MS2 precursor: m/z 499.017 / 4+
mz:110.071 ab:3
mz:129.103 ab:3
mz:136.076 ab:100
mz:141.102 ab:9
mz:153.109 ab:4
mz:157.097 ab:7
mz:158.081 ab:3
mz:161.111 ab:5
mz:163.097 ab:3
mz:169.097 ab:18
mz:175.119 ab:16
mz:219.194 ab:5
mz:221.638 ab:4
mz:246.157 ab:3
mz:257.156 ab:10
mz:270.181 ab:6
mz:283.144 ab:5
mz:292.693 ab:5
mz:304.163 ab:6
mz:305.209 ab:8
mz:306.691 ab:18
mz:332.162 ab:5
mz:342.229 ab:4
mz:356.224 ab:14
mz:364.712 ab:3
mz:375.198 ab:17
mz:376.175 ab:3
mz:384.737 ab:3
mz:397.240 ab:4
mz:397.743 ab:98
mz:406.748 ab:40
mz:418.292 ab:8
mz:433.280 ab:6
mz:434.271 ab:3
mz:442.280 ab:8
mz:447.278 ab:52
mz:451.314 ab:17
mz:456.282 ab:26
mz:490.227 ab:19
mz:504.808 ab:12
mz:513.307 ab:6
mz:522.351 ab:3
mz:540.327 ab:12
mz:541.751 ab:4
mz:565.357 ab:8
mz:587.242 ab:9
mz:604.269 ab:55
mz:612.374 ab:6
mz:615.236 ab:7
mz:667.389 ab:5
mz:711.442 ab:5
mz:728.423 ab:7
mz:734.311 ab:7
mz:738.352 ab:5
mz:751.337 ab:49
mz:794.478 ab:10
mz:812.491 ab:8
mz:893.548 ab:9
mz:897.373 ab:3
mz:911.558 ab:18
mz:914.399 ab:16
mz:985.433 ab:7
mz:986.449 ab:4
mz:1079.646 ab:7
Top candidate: [iTRAQ8plex]-HAVVTVPAYFNDAQ[Deamidated]R
Probability correct: 99%
Modified residues: an iTRAQ 8-plex tag on the N-terminus and deamidation on Q14
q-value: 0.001
Neutral mass: 1992.039 Da
Order not shown by the fragments: none
Peak labels: {"immonium H": 110.071, "immonium Y": 136.076, "int(PA-CO)": 141.102, "int(PA)": 169.097, "y1": 175.119, "b1++": 221.638, "b2++": 257.156, "int(AVV)": 270.181, "y2": 304.163, "tag ion": 305.209, "b3++": 306.691, "int(PAY)": 332.162, "b4++": 356.224, "y3": 375.198, "y6++": 376.175, "int(VTVP)": 397.240, "b5-H2O++": 397.743, "b5++": 406.748, "b6-H2O++": 447.278, "b6++": 456.282, "y4": 490.227, "b7++": 504.808, "b2": 513.307, "b8++": 540.327, "y9++": 541.751, "y5-NH3": 587.242, "y5": 604.269, "b3": 612.374, "b4": 711.442, "y6-NH3": 734.311, "y6": 751.337, "b5-H2O": 794.478, "b5": 812.491, "b6-H2O": 893.548, "y7-NH3": 897.373, "b6": 911.558, "y7": 914.399, "y8": 985.433, "b8": 1079.646}

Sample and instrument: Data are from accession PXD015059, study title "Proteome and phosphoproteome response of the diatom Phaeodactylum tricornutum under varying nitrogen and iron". Organism: Phaeodactylum tricornutum. The diatom Phaeodactylum tricornutum was grown under varying iron levels over a diel cycle, or under short-term nitrogen changes with different nitrogen sources. The proteome and phosphoproteome were profiled with iTRAQ labelling to find phosphorylation changes tied to nutrient status. The proteins underwent trypsin digestion. Mass spectrometer: LTQ Orbitrap Velos.